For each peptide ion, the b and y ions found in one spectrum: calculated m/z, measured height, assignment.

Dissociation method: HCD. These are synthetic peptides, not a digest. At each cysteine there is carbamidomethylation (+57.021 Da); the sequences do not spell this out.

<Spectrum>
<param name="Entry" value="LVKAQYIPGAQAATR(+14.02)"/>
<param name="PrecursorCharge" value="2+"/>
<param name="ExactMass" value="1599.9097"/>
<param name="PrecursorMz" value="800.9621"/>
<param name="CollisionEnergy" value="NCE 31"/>
<mz>189.135 213.160 341.255 412.292 540.350 560.315 688.374 694.886 703.414 744.420 785.426 816.498 898.510 1061.574 1189.632 1260.670 1388.765</mz>
<int>30 10 30 90 60 20 10 220 90 20 1000 140 200 250 190 220 10</int>
<label>"y1" "b2" "b3" "b4" "b5" "y5" "y7" "y13(2+)" "b6" "y14(2+)" "y8" "b7" "y9" "y10" "y11" "y12" "y13"</label>
</Spectrum>

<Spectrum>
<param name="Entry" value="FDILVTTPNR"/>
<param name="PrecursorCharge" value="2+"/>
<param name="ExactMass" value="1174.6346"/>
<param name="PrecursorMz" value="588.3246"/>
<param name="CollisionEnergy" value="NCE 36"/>
<mz>175.119 263.103 376.187 386.215 487.262 489.271 588.310 687.378 800.462 913.547 1028.573</mz>
<int>110 480 340 170 150 40 1000 840 580 120 70</int>
<label>"y1" "b2" "b3" "y3" "y4" "b4" "y5" "y6" "y7" "y8" "y9"</label>
</Spectrum>

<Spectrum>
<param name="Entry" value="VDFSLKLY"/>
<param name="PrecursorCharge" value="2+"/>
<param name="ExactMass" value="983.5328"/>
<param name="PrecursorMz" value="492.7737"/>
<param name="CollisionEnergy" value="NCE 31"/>
<mz>182.081 215.103 295.165 362.171 385.726 423.260 449.203 536.344 562.287 623.376 690.382 770.445 803.466 885.472</mz>
<int>380 1000 120 60 120 420 50 270 30 480 30 640 110 500</int>
<label>"y1" "b2" "y2" "b3" "y6(2+)" "y3" "b4" "y4" "b5" "y5" "b6" "y6" "b7" "y7"</label>
</Spectrum>

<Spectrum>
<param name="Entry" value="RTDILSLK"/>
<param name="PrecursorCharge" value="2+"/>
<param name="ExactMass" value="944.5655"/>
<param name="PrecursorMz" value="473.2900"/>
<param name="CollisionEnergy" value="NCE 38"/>
<mz>147.113 260.197 343.695 347.229 373.183 460.313 486.267 599.351 686.383 688.424 799.467</mz>
<int>1000 220 50 130 950 30 960 520 1000 30 120</int>
<label>"y1" "y2" "b6(2+)" "y3" "b3" "y4" "b4" "b5" "b6" "y6" "b7"</label>
</Spectrum>